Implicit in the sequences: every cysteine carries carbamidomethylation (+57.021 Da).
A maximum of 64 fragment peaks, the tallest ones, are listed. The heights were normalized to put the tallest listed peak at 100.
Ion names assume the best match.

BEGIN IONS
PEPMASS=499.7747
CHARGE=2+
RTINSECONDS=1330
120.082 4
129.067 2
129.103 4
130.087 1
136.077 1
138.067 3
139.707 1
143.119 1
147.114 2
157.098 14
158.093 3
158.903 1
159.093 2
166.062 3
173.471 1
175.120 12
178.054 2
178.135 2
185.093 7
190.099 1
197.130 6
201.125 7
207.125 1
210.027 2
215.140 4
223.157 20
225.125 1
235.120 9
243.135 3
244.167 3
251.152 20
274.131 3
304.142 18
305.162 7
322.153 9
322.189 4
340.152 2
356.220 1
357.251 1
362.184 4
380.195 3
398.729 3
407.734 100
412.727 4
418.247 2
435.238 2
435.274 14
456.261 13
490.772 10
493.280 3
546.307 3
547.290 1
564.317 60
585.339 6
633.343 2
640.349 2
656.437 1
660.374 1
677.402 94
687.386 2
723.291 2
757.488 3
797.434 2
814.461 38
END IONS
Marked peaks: 175.120 -> y1 | 322.189 -> y2 | 435.274 -> y3 | 564.317 -> y4 | 677.402 -> y5 | 814.461 -> y6 | 407.734 -> y6^2 | 456.261 -> y7^2 | 185.093 -> b2 | 322.153 -> b3 | 435.238 -> b4 | 158.093 -> y1-NH3 | 305.162 -> y2-NH3 | 418.247 -> y3-NH3 | 546.307 -> y4-H2O | 547.290 -> y4-NH3 | 660.374 -> y5-NH3 | 797.434 -> y6-NH3 | 398.729 -> y6-H2O^2 | 304.142 -> b3-H2O | 157.098 -> a2 | 490.772 -> precursor-H2O^2 | 207.125 -> internal-PH-CO | 215.140 -> internal-LE-CO | 223.157 -> internal-HL-CO | 225.125 -> internal-LE-H2O | 235.120 -> internal-PH | 243.135 -> internal-LE | 251.152 -> internal-HL | 356.220 -> internal-LEI | 362.184 -> internal-HLE-H2O | 380.195 -> internal-HLE | 493.280 -> internal-HLEI | 120.082 -> imm. F
What it could be:
1) SPHLEIFR [almost certain]
Formula: C46H71N13O12 | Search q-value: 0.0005 | Organism: Kuenenia stuttgartiensis | Measured neutral mass: 997.535 Da | Residues the ladder does not order: none

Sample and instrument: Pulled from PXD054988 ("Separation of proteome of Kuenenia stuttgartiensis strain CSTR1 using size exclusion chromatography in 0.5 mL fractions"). The specimen is from Candidatus Kuenenia stuttgartensis. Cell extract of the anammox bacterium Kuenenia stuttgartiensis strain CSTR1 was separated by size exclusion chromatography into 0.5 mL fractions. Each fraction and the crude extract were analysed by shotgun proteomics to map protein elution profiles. French press lysis, SEC (Superdex 200, 100 mM ammonium bicarbonate), GAPDH internal standard, DTT/IAA, trypsin digestion, C18 desalting, nano-LC-MS/MS on Orbitrap Fusion, 60 min gradient. Experimental condition: run type: fraction series; strain: CSTR1; material: cell extract; extract: size exclusion fraction F17 (0.5 mL); fraction: F17. Protease used: trypsin. Acquisition: HCD on Orbitrap Fusion.